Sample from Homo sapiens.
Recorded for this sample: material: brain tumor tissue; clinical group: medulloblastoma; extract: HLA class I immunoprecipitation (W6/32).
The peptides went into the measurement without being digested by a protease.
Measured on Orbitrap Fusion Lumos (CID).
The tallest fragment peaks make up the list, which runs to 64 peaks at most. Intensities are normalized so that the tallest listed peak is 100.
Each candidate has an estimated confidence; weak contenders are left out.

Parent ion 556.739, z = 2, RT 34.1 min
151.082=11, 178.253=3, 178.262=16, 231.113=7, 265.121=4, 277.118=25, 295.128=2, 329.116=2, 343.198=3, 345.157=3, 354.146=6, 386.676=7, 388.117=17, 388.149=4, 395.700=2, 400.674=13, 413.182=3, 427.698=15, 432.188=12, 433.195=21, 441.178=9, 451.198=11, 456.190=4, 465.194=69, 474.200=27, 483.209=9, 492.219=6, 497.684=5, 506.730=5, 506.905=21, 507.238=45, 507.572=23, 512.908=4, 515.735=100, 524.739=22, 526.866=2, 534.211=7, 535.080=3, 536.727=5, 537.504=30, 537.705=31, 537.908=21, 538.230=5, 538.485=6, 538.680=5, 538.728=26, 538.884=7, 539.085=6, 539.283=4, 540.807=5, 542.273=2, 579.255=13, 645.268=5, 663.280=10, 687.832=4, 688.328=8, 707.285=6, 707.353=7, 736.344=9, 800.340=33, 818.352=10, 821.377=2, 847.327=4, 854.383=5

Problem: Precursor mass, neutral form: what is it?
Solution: 1111.463 Da, the result of (m/z minus 1.00728) times 2.

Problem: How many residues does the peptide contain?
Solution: Residues: 8.

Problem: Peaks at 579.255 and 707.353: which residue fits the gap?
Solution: Delta = 128.098; match: lysine (K) (residue mass 128.095).

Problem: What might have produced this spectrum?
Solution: EEM(+15.99)KFHEF
Probability: 0.99

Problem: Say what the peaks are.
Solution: b(7)-H2O++ at 465.194, b(6)-H2O at 800.340, b(7)++ at 474.200, y(2)-H2O at 277.118, p-CH4SO++ at 524.739, b(3)-H2O at 388.117, y(6)++ at 427.698, y(4) at 579.255, b(6)-H2O++ at 400.674, y(3) at 432.188, b(6) at 818.352, b(5)-H2O at 663.280, y(7)-H2O++ at 483.209, y(5) at 707.353, y(7)++ at 492.219, y(6) at 854.383, int KFHE at 542.273, y(2) at 295.128, y(6)-CH4SO++ at 395.700

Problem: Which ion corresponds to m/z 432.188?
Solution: m/z 432.188 represents y(3), namely the last 3 residues (HEF), charge 1+.

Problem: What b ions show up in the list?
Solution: b6 and b7.